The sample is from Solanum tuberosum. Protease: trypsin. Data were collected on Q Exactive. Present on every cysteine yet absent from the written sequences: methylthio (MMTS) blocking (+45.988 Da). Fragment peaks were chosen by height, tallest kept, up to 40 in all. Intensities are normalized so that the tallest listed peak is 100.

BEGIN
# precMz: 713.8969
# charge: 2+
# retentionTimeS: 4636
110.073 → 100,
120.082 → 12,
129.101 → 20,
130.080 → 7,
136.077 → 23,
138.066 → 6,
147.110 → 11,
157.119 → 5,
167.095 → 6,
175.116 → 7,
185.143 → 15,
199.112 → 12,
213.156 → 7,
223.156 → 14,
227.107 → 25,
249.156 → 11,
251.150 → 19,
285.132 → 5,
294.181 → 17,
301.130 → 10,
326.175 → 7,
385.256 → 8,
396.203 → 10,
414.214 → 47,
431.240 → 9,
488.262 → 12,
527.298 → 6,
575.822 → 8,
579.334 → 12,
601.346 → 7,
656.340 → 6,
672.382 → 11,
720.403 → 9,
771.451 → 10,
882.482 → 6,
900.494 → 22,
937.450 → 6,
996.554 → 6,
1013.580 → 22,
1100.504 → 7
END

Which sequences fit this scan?
LYHLEVALGHFK (99%)

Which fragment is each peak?
immonium H (110.073); b3 (414.214); immonium Y (136.077); y8 (900.494); y9 (1013.580); y1-H2O (129.101); int HL (251.150); y2 (294.181); int HL-CO (223.156); immonium F (120.082); y4 (488.262); y6 (672.382); y1 (147.110); b3-H2O (396.203); y7 (771.451); int YH (301.130); y3 (431.240); y10++ (575.822); y5 (601.346); b5 (656.340); y8-H2O (882.482); b9 (996.554); b4 (527.298)